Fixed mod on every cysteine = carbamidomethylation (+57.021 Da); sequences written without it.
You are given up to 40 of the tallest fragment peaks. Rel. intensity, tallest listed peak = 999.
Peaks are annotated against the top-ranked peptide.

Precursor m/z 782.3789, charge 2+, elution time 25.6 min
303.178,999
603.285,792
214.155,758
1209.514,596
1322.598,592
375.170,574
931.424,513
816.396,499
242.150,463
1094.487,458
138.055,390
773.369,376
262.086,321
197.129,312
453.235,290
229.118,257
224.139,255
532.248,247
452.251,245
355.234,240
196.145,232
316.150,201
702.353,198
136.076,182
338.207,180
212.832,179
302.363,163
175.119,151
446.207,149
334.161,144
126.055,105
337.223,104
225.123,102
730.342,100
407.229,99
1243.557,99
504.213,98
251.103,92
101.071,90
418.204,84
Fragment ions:
| m/z | ion |
|---|---|
| 175.119 | y1 |
| 303.178 | y2 |
| 418.204 | y3 |
| 532.248 | y4 |
| 603.285 | y5 |
| 702.353 | y6 |
| 816.396 | y7 |
| 931.424 | y8 |
| 1094.487 | y9 |
| 1209.514 | y10 |
| 1322.598 | y11 |
| 242.150 | b2 |
| 355.234 | b3 |
| 224.139 | b2-H2O |
| 225.123 | b2-NH3 |
| 337.223 | b3-H2O |
| 338.207 | b3-NH3 |
| 452.251 | b4-H2O |
| 453.235 | b4-NH3 |
| 730.342 | b6-H2O |
| 1243.557 | b11-H2O |
| 101.071 | a1 |
| 214.155 | a2 |
| 773.369 | p-H2O²⁺ |
| 229.118 | internal-LD |
| 136.076 | Imm-Y |
Assignment: QLLDYDNVANDQR
How sure: 90%
Modifications: none | Elemental formula: C65H102N20O25 | Calculated monoisotopic mass: 1562.7325 Da | Precursor error: +6.9 ppm | Share of listed intensity explained: 74% | Source protein: Protein translocase subunit SecA (secA, Q5ZVH7) | Position in protein: 640-652 | Neutral mass: 1562.743 Da

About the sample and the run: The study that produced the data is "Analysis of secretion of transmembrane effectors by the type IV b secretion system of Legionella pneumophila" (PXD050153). The origin of the sample is Legionella pneumophila. Protein cleavage by trypsin. Acquisition details: instrument Q Exactive, fragmentation HCD.